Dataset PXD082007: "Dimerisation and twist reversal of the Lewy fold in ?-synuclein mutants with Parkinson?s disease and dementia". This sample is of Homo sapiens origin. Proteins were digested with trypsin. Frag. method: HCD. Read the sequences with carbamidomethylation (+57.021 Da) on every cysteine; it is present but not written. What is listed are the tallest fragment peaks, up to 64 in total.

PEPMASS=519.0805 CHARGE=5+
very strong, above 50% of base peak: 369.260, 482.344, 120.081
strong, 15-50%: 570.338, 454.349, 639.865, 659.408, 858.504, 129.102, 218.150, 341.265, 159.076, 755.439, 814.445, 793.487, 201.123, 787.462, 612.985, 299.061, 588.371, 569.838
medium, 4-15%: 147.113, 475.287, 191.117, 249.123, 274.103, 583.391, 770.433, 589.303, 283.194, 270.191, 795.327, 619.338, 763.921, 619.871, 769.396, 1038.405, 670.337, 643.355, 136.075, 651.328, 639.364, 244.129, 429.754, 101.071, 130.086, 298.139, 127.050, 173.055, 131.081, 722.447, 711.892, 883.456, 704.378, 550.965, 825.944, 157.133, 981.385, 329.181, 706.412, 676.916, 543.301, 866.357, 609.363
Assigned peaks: 147.113 y(1) +K; 218.150 y(2) +A; 475.287 y(4) +KE; 588.371 y(5) +I; 659.408 y(6) +A; 787.462 y(7) +Q; 858.504 y(8) +A; 429.754 y(8)++; 643.355 y(12)++; 711.892 y(13)++ +H; 769.396 y(14)++ +D; 825.944 y(15)++ +I; 550.965 y(15)+++; 883.456 y(16)++ +D; 589.303 y(16)+++; 612.985 y(17)+++ +A; 651.328 y(18)+++ +D; 670.337 y(19)+++ +G; 270.191 b(2) +RI; 369.260 b(3) +V; 482.344 b(4) +I; 583.391 b(5) +T; 755.439 b(7) +GD; 129.102 y(1)-H2O; 130.086 y(1)-NH3; 201.123 y(2)-NH3; 329.181 y(3)-H2O; 770.433 y(7)-NH3; 283.194 b(5)-H2O++; 341.265 a(3); 454.349 a(4); 131.081 int(TG-CO); 159.076 int(TG); 173.055 int(GD); 274.103 int(TGD); 101.071 Imm-Q
Shortlist:
#1 RIVITGDADIDHDQALAQAIKEAK | 99%
Formula: C111H187N33O38 | Mass error: -2.1 ppm | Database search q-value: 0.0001 | Protein match: Band 4.1-like protein 3 (EPB41L3, Q9Y2J2) | Position in protein: 1038-1061 | Measured neutral mass: 2590.366 Da | Order not shown by the fragments: R1-I2, D13-L16, K21-E22